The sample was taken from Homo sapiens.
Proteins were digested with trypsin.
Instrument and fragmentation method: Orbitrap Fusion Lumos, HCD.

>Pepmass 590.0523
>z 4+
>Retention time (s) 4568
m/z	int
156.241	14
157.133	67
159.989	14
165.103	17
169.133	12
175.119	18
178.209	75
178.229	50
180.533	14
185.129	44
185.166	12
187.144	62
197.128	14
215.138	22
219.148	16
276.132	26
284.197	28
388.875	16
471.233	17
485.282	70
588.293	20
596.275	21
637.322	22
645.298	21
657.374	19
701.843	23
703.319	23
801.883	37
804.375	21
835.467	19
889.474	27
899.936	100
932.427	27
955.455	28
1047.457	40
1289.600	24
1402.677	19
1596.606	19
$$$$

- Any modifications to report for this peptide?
  Yes, a diglycine remnant of ubiquitin on K11.

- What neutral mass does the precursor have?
  2356.180 Da. Working: subtract the proton mass 1.00728 from the m/z, then multiply by 4.

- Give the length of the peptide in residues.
  19 amino acid residues.

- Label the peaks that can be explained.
  175.119  y1
588.293  y4
703.319  y5
804.375  y6
932.427  y7
1047.457  y8
1289.600  y9
645.298  y9^2+
1402.677  y10
701.843  y10^2+
801.883  y12^2+
899.936  y14^2+
185.129  b2
284.197  b3
955.455  y15-NH3^2+
157.133  a2
169.133  int(PV-CO)
197.128  int(PV)

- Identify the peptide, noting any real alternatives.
  ALVFQPVAELK[GG]DQTDFEHR [99%]

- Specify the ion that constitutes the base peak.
  At m/z 899.936 the ion is y14^2+, which denotes the last 14 residues (PVAELKDQTDFEHR), charge 2+.

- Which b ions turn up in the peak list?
  b2 and b3.